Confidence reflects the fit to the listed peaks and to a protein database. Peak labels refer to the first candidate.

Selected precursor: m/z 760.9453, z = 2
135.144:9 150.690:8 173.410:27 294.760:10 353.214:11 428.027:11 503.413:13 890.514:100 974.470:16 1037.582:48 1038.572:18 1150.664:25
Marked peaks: 890.514 [y8], 1037.582 [y9], 1150.664 [y10], 353.214 [b4-H2O]
ID: LASVLFPSIATFVR
Chance of being right: 0.60
Alternatives: none close

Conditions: Biological source: Ferrimicrobium acidiphilum DSM 19497. Recorded for this sample: strain: DSM 19497; material: cells. Peptides were produced with trypsin as the protease. Instrument used: Orbitrap Fusion. Fragmentation used: HCD.